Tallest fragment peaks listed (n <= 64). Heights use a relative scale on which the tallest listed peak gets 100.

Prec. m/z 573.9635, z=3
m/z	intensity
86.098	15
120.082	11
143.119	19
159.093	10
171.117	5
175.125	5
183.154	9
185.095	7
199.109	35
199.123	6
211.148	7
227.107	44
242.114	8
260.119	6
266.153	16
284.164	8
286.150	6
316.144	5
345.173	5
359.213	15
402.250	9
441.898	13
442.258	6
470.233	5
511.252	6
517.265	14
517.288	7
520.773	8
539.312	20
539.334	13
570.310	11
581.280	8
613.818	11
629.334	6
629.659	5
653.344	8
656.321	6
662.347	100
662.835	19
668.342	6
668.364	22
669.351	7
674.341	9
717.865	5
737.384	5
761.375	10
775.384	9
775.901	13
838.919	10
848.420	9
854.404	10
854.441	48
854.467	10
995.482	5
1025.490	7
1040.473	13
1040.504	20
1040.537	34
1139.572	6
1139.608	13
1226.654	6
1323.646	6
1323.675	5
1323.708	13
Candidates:
  GLPEPSVWWEHAGVR | high
Mods: none
Calculated mass: 1718.8529 Da
Error: +9.2 ppm
Explained intensity: 39%
Cleavages seen: 9 of 14
Source protein: Inactive tyrosine-protein kinase 7 (PTK7, Q13308)
Neutral mass: 1718.869 Da
Order taken from the database: G1-L2, P3-E4, A12-R15
Interpreted peaks:
* 402.250 = y4
* 539.312 = y5
* 668.342 = y6
* 854.441 = y7
* 1040.504 = y8
* 1139.572 = y9
* 613.818 = y10^2+
* 1323.646 = y11
* 775.384 = y13^2+
* 662.347 = b7-H2O
* 848.420 = b8-H2O
* 143.119 = a2
* 266.153 = PSV-H2O internal
* 284.164 = PSV internal
* 656.321 = PSVWW internal
* 86.098 = immonium L/I
* 159.093 = immonium W

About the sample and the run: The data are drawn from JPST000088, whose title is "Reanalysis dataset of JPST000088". Sample source (organism): Homo sapiens. The digest was prepared with trypsin. Data were collected on TripleTOF 5600.